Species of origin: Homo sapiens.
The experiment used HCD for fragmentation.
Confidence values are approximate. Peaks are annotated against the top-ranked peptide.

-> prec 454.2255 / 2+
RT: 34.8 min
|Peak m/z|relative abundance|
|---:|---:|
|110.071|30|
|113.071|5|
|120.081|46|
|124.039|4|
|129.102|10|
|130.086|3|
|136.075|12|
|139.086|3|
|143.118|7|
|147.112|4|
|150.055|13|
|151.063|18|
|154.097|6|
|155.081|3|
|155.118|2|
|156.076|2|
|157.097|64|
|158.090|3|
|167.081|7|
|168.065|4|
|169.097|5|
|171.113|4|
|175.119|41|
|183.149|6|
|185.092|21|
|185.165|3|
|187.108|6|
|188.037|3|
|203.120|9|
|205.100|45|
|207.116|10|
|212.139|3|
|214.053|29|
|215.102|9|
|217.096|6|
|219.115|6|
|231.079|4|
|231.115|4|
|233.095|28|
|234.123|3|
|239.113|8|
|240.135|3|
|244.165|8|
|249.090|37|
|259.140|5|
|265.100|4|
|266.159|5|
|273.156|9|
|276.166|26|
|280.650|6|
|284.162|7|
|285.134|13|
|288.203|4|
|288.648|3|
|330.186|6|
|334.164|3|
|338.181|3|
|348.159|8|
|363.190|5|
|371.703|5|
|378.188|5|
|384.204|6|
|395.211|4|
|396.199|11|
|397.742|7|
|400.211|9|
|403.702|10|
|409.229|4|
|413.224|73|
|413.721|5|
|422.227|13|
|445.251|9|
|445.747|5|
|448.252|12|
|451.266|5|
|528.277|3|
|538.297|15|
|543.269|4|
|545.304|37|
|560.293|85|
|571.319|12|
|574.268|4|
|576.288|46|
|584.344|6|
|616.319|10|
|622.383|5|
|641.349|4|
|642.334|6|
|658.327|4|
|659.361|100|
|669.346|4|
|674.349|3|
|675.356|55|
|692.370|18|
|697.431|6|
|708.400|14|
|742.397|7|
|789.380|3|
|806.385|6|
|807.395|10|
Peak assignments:
m/z 175.119: y1
m/z 276.166: y2
m/z 413.224: y3
m/z 560.293: y4
m/z 280.650: y4^2
m/z 659.361: y5
m/z 330.186: y5^2
m/z 403.702: y6^2
m/z 249.090: b2
m/z 348.159: b3
m/z 158.090: y1-NH3
m/z 259.140: y2-NH3
m/z 395.211: y3-H2O
m/z 396.199: y3-NH3
m/z 543.269: y4-NH3
m/z 641.349: y5-H2O
m/z 642.334: y5-NH3
m/z 742.397: y6-CH4SO
m/z 371.703: y6-CH4SO^2
m/z 185.092: b2-CH4SO
m/z 231.079: b2-H2O
m/z 284.162: b3-CH4SO
m/z 422.227: precursor-CH4SO^2
m/z 384.204: int. VFH
m/z 110.071: H immonium
m/z 120.081: F immonium
Call: TM[Oxidation]VFHTR (prob. 99%)
PTMs: oxidation on M2; Formula: C39H62N12O11S; Monoisotopic mass: 906.4382 Da; Mass error: -1.9 ppm; Protein: Beta-1,4-galactosyltransferase 4 (B4GALT4, O60513); Species: Homo sapiens; Measured neutral mass: 906.436 Da; Order not fixed by the main ion series: none